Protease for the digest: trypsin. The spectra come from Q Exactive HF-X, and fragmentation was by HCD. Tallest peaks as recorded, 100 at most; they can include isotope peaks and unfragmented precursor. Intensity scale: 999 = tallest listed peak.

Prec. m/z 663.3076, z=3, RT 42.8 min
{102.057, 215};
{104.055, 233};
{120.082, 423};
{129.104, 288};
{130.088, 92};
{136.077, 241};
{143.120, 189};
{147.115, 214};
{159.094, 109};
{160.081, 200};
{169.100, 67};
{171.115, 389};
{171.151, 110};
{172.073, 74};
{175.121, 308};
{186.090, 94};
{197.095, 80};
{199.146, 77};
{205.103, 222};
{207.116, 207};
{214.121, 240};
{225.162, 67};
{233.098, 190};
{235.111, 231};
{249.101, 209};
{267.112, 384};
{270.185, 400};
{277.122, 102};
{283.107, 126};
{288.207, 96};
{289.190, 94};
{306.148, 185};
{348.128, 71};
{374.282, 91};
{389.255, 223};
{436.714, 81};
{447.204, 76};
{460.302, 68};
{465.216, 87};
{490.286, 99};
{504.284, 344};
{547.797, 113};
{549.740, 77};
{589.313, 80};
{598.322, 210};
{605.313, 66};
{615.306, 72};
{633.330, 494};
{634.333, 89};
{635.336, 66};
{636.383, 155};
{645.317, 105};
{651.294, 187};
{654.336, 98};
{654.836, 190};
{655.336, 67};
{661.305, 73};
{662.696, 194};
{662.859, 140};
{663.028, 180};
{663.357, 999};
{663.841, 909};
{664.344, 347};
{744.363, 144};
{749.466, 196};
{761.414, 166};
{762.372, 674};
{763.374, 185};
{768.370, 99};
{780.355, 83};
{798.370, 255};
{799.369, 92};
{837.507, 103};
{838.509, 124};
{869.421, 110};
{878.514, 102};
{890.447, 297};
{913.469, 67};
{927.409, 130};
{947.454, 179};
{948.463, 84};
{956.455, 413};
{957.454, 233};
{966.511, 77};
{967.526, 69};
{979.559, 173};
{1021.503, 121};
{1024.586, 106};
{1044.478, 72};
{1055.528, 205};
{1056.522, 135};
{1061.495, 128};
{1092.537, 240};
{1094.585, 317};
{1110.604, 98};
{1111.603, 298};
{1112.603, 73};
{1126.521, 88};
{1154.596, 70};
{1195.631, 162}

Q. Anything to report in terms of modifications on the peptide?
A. No reportable modification.

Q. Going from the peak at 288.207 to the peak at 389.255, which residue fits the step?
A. Gap: 101.048 | Match: threonine (T) | Residue mass: 101.048

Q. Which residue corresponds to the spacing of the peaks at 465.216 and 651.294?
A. Taking the difference yields 186.078, in agreement with tryptophan (W), residue mass 186.079.

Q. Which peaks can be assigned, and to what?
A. 175.12 (y1); 288.21 (y2); 389.26 (y3); 504.28 (y4); 633.33 (y5); 762.37 (y6); 947.45 (y8); 1061.50 (y9); 267.11 (b2); 465.22 (b4); 651.29 (b5); 798.37 (b6); 927.41 (b7); 549.74 (b9(2+)); 744.36 (y6-H2O); 436.71 (y7-H2O(2+)); 1044.48 (y9-NH3); 249.10 (b2-H2O); 447.20 (b4-H2O); 780.36 (b6-H2O); 102.06 (a1); 661.31 (int PTWFE); 120.08 (immonium F); 159.09 (immonium W); 634.33 (y5 iso1); 635.34 (y5 iso2); 763.37 (y6 iso1); 799.37 (b6 iso1); 948.46 (y8 iso1)

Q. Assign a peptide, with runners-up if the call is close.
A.
1. EHPTWFENGQEEDTIR 0.99
Another precursor seems to contribute: MTDTEIFDKVK/2 at m/z 663.85, with 147.12 (y1); 233.10 (b2); 348.13 (b3); 374.28 (y3); 636.38 (y5); 749.47 (y6); 878.51 (y7); 979.56 (y8); 1094.59 (y9); 1195.63 (y10)